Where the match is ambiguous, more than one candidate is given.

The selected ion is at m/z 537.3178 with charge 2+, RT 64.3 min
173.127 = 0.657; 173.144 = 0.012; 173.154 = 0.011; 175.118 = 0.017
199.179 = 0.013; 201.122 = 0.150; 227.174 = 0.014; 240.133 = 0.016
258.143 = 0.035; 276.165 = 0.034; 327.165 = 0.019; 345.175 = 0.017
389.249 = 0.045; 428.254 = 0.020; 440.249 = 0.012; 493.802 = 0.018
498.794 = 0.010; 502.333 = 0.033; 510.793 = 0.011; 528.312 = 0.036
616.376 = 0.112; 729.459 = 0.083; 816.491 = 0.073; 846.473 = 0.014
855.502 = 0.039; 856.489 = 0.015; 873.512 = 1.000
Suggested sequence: SIGSLNLLTR
How sure: 99%
Molecular formula: C46H84N14O15 | Calculated monoisotopic mass: 1072.6241 Da | Error: -2.8 ppm | Cleavages seen: 9 of 9 | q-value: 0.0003 | Neutral mass: 1072.621 Da | Order taken from the database: none
Peak identities: 175.118 = y1; 276.165 = y2; 389.249 = y3; 502.333 = y4; 616.376 = y5; 729.459 = y6; 816.491 = y7; 873.512 = y8; 493.802 = y9++; 201.122 = b2; 258.143 = b3; 345.175 = b4; 855.502 = y8-H2O; 856.489 = y8-NH3; 428.254 = y8-H2O++; 240.133 = b3-H2O; 327.165 = b4-H2O; 440.249 = b5-H2O; 173.127 = a2; 528.312 = precursor-H2O++; 199.179 = LL-CO internal; 227.174 = LL internal

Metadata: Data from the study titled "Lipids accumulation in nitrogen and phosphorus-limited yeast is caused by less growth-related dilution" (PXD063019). The study's record names Yarrowia lipolytica and Rhodotorula toruloides. Conditions of this sample: strain: IFO0880; material: cells; method: label-free data-dependent acquisition, Orbitrap Fusion Lumos. Protein cleavage by trypsin. The peptide ions were fragmented by HCD.